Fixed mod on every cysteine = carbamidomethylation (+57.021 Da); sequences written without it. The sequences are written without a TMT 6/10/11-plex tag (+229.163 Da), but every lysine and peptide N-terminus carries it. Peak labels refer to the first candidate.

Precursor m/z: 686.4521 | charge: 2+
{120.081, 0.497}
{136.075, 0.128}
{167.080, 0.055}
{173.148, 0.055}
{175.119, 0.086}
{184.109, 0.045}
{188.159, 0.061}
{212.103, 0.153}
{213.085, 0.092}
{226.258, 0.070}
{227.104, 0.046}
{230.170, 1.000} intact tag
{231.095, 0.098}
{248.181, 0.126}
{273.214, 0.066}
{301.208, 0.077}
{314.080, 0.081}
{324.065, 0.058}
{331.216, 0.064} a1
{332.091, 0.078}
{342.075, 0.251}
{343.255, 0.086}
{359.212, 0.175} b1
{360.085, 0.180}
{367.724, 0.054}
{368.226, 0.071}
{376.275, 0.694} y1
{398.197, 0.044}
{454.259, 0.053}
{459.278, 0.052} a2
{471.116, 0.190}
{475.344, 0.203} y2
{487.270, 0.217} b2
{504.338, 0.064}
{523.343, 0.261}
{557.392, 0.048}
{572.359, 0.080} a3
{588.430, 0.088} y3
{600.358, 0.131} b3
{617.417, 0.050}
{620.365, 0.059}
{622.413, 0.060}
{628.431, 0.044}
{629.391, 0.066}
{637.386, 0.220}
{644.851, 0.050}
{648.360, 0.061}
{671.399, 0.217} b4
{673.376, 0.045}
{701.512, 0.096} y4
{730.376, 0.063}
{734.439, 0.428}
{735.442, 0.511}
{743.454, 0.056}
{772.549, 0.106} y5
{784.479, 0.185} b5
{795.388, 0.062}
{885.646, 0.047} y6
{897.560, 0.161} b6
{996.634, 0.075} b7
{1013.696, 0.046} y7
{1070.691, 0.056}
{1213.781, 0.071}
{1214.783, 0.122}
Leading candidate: EQIALLVK
Confidence: 99%
Precursor mass error: -0.5 ppm; Explained intensity: 41%; Bond coverage: 7 of 7; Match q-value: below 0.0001; From protein: M-phase inducer phosphatase 3 (CDC25C, P30307); Position in protein: 462-469; Observed mass: 1370.890 Da; Order taken from the database: none

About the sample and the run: This one is from Homo sapiens. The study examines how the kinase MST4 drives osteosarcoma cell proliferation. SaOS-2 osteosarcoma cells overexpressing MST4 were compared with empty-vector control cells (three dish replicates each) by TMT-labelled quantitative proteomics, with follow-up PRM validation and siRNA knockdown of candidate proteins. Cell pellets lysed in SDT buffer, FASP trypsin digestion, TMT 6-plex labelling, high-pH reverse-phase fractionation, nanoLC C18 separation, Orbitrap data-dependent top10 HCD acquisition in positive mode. Protease for the digest: trypsin. Acquisition: HCD on Orbitrap Fusion.